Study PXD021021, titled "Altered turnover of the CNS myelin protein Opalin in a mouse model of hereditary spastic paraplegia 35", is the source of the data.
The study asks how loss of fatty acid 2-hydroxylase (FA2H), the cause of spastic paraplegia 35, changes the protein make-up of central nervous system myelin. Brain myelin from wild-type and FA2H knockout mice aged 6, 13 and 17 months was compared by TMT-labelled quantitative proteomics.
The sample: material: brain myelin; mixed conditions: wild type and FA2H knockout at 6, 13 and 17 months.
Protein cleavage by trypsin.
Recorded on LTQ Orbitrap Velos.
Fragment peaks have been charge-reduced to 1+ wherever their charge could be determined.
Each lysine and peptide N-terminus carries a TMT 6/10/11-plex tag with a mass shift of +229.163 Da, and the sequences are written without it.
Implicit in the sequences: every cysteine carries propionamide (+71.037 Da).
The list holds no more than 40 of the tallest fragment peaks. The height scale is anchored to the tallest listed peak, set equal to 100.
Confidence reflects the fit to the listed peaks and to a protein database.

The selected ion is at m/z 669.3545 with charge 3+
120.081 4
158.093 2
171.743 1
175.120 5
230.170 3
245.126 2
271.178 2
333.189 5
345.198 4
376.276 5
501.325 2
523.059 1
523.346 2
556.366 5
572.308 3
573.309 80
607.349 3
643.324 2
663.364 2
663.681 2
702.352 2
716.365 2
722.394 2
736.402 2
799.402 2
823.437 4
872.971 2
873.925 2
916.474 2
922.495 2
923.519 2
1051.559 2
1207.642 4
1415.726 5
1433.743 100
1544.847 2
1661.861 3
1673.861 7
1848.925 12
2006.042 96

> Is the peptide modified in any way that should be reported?
Modifications to report: none.

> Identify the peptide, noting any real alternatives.
1. DLDPEREVTFLEASR (prob. 99%)

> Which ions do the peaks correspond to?
175.120 y1 | 333.189 y3 | 722.394 y6 | 823.437 y7 | 922.495 y8 | 1051.559 y9 | 1207.642 y10 | 1433.743 y12 | 1661.861 y14 | 345.198 b1 | 573.309 b3 | 799.402 b5 | 716.365 b10^2+ | 1544.847 b11 | 1673.861 b12 | 916.474 b14^2+ | 158.093 y1-NH3 | 245.126 y2-NH3 | 1415.726 y12-H2O | 663.681 precursor-NH3^3+ | 2006.042 precursor | 120.081 Imm-F | 230.170 whole tag

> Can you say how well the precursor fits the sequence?
The calculated m/z equals 669.3513; accordingly, the error equals +4.9 ppm.

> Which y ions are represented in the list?
y1, y3, y6, y7, y8, y9, y10, y12 and y14.